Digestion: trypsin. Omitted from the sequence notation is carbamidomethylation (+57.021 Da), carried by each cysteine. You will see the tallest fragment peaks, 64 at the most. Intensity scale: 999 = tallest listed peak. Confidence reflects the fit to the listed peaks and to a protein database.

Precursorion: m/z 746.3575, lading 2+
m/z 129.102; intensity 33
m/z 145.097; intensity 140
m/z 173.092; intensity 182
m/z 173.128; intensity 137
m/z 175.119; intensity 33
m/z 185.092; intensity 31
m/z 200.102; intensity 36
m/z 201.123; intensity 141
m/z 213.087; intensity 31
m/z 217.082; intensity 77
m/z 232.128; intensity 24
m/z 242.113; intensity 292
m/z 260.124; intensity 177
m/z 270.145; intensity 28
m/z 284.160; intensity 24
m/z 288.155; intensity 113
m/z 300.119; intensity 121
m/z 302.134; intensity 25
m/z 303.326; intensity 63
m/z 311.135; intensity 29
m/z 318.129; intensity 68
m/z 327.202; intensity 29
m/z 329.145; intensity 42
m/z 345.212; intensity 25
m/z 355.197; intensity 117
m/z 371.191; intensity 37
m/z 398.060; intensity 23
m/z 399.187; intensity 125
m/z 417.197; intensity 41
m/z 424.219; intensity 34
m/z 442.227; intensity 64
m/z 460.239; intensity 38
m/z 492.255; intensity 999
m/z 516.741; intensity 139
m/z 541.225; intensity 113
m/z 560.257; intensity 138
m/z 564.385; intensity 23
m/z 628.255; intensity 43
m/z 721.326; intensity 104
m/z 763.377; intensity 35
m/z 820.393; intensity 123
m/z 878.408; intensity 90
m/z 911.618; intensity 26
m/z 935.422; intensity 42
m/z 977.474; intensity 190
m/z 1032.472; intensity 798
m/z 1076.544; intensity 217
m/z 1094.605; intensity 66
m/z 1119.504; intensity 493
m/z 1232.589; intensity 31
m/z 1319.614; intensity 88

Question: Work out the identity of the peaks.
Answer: 175.119 y1, 492.255 y4, 721.326 y6, 820.393 y7, 935.422 y8, 1032.472 y9, 516.741 y9 2+, 1119.504 y10, 560.257 y10 2+, 1232.589 y11, 1319.614 y12, 173.092 b2, 260.124 b3, 460.239 b5, 242.113 b3-H2O, 355.197 b4-H2O, 442.227 b5-H2O, 145.097 a2, 232.128 a3, 173.128 int(SI-CO), 185.092 int(SP), 201.123 int(SI), 213.087 int(PD), 270.145 int(SIS-H2O), 288.155 int(SIS), 300.119 int(SPD), 329.145 int(DVN), 399.187 int(SPDV), 541.225 int(PDVND)

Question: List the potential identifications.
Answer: TASISPDVNDPGYR
Conf.: 99%

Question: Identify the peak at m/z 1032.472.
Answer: m/z 1032.472 = y9; the last 9 residues (PDVNDPGYR), charge 1+.

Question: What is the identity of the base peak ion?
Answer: m/z: 492.255 | Ion: y4 | Description: the last 4 residues (PGYR), charge 1+

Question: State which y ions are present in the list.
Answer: y1, y4, y6, y7, y8, y9, y10, y11 and y12.